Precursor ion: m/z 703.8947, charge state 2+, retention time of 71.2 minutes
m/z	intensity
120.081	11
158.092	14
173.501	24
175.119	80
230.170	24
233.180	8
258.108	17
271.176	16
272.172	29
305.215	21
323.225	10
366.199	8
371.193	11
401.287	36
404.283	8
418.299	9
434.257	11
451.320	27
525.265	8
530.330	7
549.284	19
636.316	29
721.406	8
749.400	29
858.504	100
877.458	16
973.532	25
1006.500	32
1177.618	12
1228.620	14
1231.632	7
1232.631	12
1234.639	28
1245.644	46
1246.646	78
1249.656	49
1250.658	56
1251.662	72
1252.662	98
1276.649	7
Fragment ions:
175.119	y1
401.287	y3
530.330	y4
858.504	y7
973.532	y8
434.257	b1
549.284	b2
636.316	b3
749.400	b4
877.458	b5
1006.500	b6
158.092	y1-NH3
271.176	y2-NH3
721.406	a4
371.193	internal-IQE
305.215	tag ion
Peptide call: [TMTpro]-EDSIQELLR
Posterior probability: 99%
PTMs: a TMTpro tag on the N-terminus
Precursor error: +0.8 ppm
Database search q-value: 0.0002
Order not fixed by the main ion series: none

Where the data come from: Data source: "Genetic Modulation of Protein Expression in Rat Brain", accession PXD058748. The biological material was derived from Rattus norvegicus. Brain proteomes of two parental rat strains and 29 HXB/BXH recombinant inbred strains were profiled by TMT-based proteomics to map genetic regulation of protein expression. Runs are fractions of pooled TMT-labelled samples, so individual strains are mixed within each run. The peptides result from digestion with trypsin. The fragmentation method was HCD, and the measurements were made on Orbitrap Fusion.